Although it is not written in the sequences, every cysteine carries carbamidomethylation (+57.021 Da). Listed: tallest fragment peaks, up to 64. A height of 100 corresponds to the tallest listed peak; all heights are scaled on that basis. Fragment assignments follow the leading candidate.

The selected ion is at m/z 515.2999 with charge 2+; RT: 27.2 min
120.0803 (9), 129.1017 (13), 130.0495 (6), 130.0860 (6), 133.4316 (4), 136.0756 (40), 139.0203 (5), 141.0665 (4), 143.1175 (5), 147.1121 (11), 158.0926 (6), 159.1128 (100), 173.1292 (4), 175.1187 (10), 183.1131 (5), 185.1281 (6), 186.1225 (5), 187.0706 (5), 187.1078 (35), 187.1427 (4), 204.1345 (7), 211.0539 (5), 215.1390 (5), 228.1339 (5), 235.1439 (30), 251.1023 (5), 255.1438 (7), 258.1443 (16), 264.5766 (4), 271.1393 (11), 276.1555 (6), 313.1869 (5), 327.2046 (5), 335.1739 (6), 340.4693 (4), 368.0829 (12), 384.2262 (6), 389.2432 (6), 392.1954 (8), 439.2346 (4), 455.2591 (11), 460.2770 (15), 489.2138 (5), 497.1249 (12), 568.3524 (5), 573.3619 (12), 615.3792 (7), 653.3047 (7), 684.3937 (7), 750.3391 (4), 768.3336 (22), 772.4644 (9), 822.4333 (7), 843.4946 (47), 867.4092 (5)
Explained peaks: 147.1121 = y1, 276.1555 = y2, 389.2432 = y3, 460.2770 = y4, 573.3619 = y5, 772.4644 = y7, 843.4946 = y8, 187.1078 = b2, 258.1443 = b3, 129.1017 = y1-18, 130.0860 = y1-17, 684.3937 = y6-17, 439.2346 = b5-18, 159.1128 = a2, 185.1281 = int. IA, 271.1393 = int. AAQ, 313.1869 = int. AQI, 384.2262 = int. AAQI
What it could be: {"SVAAQIALEK": "confident"}
Chemical formula: C45H80N12O15
Calculated monoisotopic mass: 1028.5866 Da
Cleavages seen: 7 of 9
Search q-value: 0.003
Order taken from the database: S1-V2, A4-Q5

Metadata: The digesting enzyme was trypsin. Acquisition: HCD on Q Exactive HF.